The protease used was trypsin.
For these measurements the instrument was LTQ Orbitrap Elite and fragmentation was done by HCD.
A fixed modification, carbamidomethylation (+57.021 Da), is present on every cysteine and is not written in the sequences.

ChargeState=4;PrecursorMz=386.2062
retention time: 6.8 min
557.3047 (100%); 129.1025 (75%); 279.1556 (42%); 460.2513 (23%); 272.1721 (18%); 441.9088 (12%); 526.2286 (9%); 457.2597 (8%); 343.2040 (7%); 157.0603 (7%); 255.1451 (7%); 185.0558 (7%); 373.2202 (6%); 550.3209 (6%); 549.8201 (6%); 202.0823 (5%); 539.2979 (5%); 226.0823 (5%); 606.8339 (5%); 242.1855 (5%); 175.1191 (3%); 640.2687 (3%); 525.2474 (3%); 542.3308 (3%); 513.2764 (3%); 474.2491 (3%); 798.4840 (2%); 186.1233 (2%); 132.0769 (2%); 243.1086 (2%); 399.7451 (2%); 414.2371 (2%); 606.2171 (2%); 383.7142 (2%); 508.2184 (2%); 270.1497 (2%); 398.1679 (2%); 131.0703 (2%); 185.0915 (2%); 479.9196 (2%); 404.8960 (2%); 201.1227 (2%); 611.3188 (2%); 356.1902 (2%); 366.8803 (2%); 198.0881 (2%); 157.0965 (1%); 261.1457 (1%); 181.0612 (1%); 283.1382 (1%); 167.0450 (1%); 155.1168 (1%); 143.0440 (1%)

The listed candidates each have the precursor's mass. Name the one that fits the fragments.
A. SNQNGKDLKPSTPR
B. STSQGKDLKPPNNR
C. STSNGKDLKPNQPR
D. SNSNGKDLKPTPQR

The answer is SNQNGKDLKPSTPR, option A.

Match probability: 99%
Assignments:
m/z 557.30: y5
m/z 279.16: y5^2
m/z 460.25: y4
m/z 272.17: y2
m/z 457.26: y8^2
m/z 343.20: y6^2
m/z 255.15: y2-NH3
m/z 185.06: b2-NH3
m/z 373.22: y3
m/z 550.32: y10^2 iso1
m/z 549.82: y10^2
m/z 202.08: b2
m/z 539.30: y5-H2O
m/z 606.83: y11^2
m/z 242.19: LK internal
m/z 175.12: y1
m/z 798.48: y7
m/z 186.12: GK internal
m/z 243.11: NQ internal
m/z 399.75: y7^2
m/z 414.24: GKDL internal
m/z 270.15: y5-H2O^2
m/z 185.09: PS internal
m/z 404.90: y11^3
m/z 356.19: y3-NH3
m/z 366.88: y10^3
m/z 157.10: PS-CO internal